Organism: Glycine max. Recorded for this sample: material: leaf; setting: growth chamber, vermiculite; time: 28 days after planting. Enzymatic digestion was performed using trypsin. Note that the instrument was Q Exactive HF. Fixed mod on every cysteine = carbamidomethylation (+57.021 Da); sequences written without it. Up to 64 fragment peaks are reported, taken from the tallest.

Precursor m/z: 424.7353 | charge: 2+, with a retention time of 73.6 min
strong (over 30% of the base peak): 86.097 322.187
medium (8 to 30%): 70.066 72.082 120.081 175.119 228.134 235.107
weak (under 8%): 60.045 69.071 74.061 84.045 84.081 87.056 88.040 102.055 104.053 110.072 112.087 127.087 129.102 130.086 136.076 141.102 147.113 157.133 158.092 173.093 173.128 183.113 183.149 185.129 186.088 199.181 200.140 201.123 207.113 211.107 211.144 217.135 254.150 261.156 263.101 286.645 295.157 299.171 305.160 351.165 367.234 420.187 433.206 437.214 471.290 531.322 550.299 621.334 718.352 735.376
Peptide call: LNAIDFR
Assignment confidence: very strong
Modified residues: none; Chemical formula: C38H61N11O11; Calculated monoisotopic mass: 847.4552 Da; Matched intensity: 67%; Bond coverage: 6 of 6; Source protein: NADH-ubiquinone oxidoreductase chain 6 (nad6, K7L9U2); Residues: 185-191
Assignments:
86.097  immonium L/I
87.056  immonium N
88.040  immonium D
112.087  immonium R-NH3
120.081  immonium F
157.133  internal-AI-CO
158.092  y1-NH3
175.119  y1
185.129  internal-AI
186.088  internal-NA
200.140  a2
211.107  b2-NH3
228.134  b2
235.107  internal-DF-CO
263.101  internal-DF
299.171  b3
305.160  y2-NH3
322.187  y2
420.187  y3-NH3
437.214  y3
550.299  y4
621.334  y5
718.352  y6-NH3
735.376  y6